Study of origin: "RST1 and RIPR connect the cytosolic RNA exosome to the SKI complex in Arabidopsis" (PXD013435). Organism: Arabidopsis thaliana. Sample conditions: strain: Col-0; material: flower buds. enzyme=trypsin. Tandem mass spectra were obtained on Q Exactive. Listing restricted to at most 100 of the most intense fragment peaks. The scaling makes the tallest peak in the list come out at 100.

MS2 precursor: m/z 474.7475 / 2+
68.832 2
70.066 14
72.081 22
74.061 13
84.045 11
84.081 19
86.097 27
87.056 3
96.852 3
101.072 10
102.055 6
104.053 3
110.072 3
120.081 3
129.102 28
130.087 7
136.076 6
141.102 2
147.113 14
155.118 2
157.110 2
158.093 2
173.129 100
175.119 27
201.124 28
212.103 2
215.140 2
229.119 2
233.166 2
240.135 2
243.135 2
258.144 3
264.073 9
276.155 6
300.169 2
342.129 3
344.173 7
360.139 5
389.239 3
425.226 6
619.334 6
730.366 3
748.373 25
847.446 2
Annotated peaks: y1 = 147.113 | y2 = 276.155 | y3 = 389.239 | y5 = 619.334 | y6 = 748.373 | y7 = 847.446 | b2 = 201.124 | y1-H2O = 129.102 | y1-NH3 = 130.087 | y2-H2O = 258.144 | y6-H2O = 730.366 | a1 = 74.061 | a2 = 173.129 | internal EL-CO = 215.140 | internal VE = 229.119 | internal EL = 243.135 | internal ETE-H2O = 342.129 | internal ETE = 360.139 | immonium V = 72.081 | immonium E-H2O = 84.045 | immonium K-NH3 = 84.081 | immonium L/I = 86.097 | immonium E = 102.055
Interpretation: TVETELEK 0.99
Modifications: none
Molecular formula: C40H69N9O17
Theoretical neutral mass: 947.4811 Da
Matched intensity: 75%
Cleavages seen: 6 of 7
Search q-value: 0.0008
Protein match: Hypersensitive-induced response protein 2 (HIR2, Q9CAR7)
Protein positions: 127-134
Taxon: Arabidopsis thaliana
Residues the ladder does not order: T4-E5